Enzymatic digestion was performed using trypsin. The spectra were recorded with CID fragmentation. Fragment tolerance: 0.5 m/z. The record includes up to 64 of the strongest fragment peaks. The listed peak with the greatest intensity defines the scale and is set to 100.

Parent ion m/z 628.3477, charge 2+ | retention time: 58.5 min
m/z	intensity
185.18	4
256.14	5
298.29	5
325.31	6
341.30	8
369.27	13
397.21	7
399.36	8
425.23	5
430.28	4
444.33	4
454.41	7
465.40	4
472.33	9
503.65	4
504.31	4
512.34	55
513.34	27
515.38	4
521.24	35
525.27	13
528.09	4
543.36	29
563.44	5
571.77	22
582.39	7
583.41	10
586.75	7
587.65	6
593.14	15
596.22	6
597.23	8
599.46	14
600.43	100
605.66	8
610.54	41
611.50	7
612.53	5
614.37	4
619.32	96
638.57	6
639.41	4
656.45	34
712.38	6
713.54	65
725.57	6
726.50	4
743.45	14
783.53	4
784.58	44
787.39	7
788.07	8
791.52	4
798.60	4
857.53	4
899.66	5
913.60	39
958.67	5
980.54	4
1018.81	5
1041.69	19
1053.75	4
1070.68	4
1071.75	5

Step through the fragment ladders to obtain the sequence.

The precursor is at m/z 628.3477, its charge is 2+, and its neutral mass is 1254.681 Da.

Start at 19.018 (water plus a proton) and follow the y series from the C-terminus:
y(n) 185.18: +166.16 = an open gap
y(n) 298.29: +113.11 = L/I
y(n) 399.36: +101.07 = T
y(n) 513.34: +113.98 = N
y(n) 600.43: +87.09 = S
y(n) 713.54: +113.11 = L/I
y(n) 784.58: +71.04 = A
y(n) 913.60: +129.02 = E
y(n) 1041.69: +128.09 = K/Q
Last y ion to MH+: 214.00 = a gap that could be D + V, or L/I + T

b ions, from the N-terminus, starting at a proton (1.007):
b(n) 472.33: +471.32 = an open gap
b(n) 543.36: +71.03 = A
b(n) 656.45: +113.09 = L/I
b(n) 743.45: +87.00 = S
b(n) 857.53: +114.08 = N
b(n) 958.67: +101.14 = T
b(n) 1071.75: +113.08 = L/I
Remaining mass between the last b ion and MH+ - H2O: 165.93 = an open gap

So far the sequence reads [gap 214.00](K/Q)EALSNTL[gap 166.16], with masses in place of the unread parts. L stands for leucine or isoleucine, which have the same mass.

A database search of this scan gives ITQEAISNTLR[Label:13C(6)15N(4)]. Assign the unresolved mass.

The gap of 214.00 is IT, calculated 214.132.
The gap of 166.16 is R[Label:13C(6)15N(4)], calculated 166.109.
The whole peptide comes to 1254.681 Da, against 1254.681 measured.

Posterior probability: 99%
Fragment annotation: [(600.43, "y5"), (619.32, "parent-H2O^2"), (713.54, "y6"), (512.34, "y9-H2O^2"), (784.58, "y7"), (913.60, "y8"), (521.24, "y9^2"), (656.45, "b6"), (543.36, "b5"), (513.34, "y4"), (571.77, "y10^2"), (1041.69, "y9"), (743.45, "b7"), (525.27, "b5-H2O"), (583.41, "y5-NH3"), (472.33, "b4"), (399.36, "y3"), (582.39, "y5-H2O"), (454.41, "b4-H2O"), (725.57, "b7-H2O"), (325.31, "b3-H2O"), (1071.75, "b10"), (958.67, "b9"), (298.29, "y2"), (444.33, "a4"), (857.53, "b8"), (515.38, "a5"), (185.18, "y1")]